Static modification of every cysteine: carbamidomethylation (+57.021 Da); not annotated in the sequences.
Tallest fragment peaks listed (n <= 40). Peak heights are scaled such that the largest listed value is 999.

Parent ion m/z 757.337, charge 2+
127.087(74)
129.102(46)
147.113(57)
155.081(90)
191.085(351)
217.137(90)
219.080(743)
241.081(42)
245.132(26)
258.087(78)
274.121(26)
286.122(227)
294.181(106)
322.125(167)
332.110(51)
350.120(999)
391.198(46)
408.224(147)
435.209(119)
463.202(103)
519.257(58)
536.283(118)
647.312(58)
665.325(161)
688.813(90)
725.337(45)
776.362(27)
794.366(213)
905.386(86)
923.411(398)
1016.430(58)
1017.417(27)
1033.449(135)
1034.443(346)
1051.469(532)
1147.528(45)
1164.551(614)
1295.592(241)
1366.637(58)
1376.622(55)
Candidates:
  M[Oxidation]AMIQEEEQNFK: 0.99
Calculated monoisotopic mass: 1512.6589 Da
Bonds covered: 11 of 11
Source protein: Probable E3 ubiquitin-protein ligase TRIML2 (TRIML2, Q8N7C3)
Residues: 91-102
Taxon: Homo sapiens
Precursor neutral mass: 1512.659 Da
What each peak is: y1-18 = 129.102, y1 = 147.113, b2-64 = 155.081, a2 = 191.085, internal-MI-28 = 217.137, b2 = 219.080, internal-MI = 245.132, b3-64 = 286.122, y2 = 294.181, a3 = 322.125, b3-18 = 332.110, b3 = 350.120, y3-17 = 391.198, y3 = 408.224, a4 = 435.209, b4 = 463.202, y4-17 = 519.257, y4 = 536.283, y5-18 = 647.312, y5 = 665.325, precursor-64^2 = 725.337, y6-18 = 776.362, y6 = 794.366, y7 = 923.411, y8-18 = 1033.449, y8-17 = 1034.443, y8 = 1051.469, y9-17 = 1147.528, y9 = 1164.551, y10 = 1295.592, y11 = 1366.637

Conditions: Sample species: Homo sapiens. The sample was digested using trypsin. For these spectra the fragmentation method was HCD.